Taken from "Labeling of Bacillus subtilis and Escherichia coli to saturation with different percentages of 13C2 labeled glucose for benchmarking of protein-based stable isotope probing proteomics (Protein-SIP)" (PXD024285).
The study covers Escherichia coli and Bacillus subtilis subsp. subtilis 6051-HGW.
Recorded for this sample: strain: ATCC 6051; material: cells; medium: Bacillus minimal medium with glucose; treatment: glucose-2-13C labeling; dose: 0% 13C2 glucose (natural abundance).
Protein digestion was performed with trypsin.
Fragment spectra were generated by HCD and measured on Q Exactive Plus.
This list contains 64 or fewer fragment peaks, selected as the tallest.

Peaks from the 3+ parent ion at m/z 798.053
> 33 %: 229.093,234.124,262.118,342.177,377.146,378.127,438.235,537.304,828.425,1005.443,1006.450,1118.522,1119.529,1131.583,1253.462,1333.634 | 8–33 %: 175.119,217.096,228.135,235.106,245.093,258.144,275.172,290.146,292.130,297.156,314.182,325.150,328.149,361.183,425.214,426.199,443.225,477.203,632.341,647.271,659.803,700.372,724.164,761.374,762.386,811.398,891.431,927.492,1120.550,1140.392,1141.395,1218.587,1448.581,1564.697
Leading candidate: QGGVTPETGFDTAGFVQYVYQK (0.90)
Modifications: none; Formula: C109H158N26O35; Bonds covered: 9 of 21; Protein match: Gamma-DL-glutamyl hydrolase (pgdS, P96740); Species: Bacillus subtilis; Order not shown by the fragments: Q1-V4, P6-A13, G14-F15, Q21-K22
Assignments:
258.144	y2-NH3
275.172	y2
314.182	a4
325.150	b4-NH3
328.149	internal TPE
342.177	b4
425.214	b5-H2O
426.199	b5-NH3
438.235	y3
443.225	b5
537.304	y4
647.271	internal PETGFD
700.372	y5
811.398	y6-NH3
828.425	y6
927.492	y7
1131.583	y9
Probably mixed in: NFDVLDEETGLADR (2+, m/z 797.37): y1 175.119, b2 262.118, y2 290.146, y3 361.183, b3 377.146, y6 632.341, y7 761.374, y9 1005.443